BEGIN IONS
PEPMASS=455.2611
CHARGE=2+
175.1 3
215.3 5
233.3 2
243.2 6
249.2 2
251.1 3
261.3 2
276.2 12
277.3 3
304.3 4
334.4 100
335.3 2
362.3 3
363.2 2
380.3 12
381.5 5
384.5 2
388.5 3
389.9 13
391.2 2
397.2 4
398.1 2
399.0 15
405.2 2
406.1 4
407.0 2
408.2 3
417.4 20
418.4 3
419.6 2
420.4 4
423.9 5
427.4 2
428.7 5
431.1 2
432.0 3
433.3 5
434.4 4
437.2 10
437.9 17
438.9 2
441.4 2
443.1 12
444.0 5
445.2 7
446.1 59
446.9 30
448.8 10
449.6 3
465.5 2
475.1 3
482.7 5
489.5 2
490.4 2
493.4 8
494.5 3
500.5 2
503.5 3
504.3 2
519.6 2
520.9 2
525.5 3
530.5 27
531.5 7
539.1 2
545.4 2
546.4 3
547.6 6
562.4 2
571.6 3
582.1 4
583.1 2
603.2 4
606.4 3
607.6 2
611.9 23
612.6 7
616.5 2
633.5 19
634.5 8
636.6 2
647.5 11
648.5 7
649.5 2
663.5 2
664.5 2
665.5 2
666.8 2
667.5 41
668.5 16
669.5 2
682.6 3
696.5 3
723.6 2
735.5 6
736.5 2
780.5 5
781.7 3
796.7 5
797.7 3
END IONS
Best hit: IEHLLER
Conf.: 99%
Elemental formula: C40H68N12O12
Mass error: -0.3 ppm
Bonds covered: 6 of 6
Measured neutral mass: 908.508 Da
Residues the ladder does not order: none
Ion assignments: y1 175.1 | y2 304.3 | y3 417.4 | y4 530.5 | y5 667.5 | y5 2+ 334.4 | y6 2+ 399.0 | b2 243.2 | b3 380.3 | b4 493.4 | b5 606.4 | b6 735.5 | y6-H2O 2+ 389.9 | b3-H2O 362.3 | a2 215.3 | p-H2O 2+ 446.1 | y3 isotope 418.4 | b4 isotope 494.5 | y4 isotope 531.5 | y5 isotope 668.5 | b6 isotope 736.5

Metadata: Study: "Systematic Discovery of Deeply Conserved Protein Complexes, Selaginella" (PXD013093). Organism: Selaginella moellendorffii. Sample details: run type: fraction series; material: green tissue; extract: native protein extract, size exclusion chromatography; fraction: SEC fraction 05. Protein cleavage by trypsin. Instrument: Orbitrap Fusion Lumos. Fragment tolerance: 0.5 m/z.